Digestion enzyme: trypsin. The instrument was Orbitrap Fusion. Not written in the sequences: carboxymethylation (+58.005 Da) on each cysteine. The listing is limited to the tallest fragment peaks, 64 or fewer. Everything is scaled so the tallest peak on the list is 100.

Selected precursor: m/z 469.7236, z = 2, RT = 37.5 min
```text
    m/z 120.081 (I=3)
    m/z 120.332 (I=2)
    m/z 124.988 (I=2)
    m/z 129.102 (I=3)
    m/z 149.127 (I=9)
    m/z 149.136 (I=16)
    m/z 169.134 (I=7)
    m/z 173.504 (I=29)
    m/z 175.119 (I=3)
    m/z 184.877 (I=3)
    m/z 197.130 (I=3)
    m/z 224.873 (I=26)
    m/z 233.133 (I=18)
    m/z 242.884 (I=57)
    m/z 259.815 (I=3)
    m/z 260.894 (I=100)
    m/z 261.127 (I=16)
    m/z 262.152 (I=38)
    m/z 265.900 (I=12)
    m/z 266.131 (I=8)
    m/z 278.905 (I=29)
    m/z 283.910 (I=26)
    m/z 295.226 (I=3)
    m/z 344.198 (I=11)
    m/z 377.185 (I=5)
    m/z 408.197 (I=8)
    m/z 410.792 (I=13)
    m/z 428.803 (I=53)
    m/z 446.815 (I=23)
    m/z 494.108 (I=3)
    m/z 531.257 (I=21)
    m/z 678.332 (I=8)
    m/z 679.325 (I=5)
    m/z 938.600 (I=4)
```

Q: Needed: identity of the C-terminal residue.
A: It is arginine (R).

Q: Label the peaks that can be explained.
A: 175.119 [y1] | 262.152 [y2] | 377.185 [y3] | 531.257 [y5] | 266.131 [y5^2+] | 678.332 [y6] | 261.127 [b2] | 408.197 [b3] | 197.130 [b2-64] | 344.198 [b3-64] | 233.133 [a2] | 120.081 [Imm-F]

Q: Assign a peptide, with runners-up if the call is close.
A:
- M[Oxidation]LFPGN[Deamidated]SR [almost certain]

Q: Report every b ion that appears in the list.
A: b2 and b3.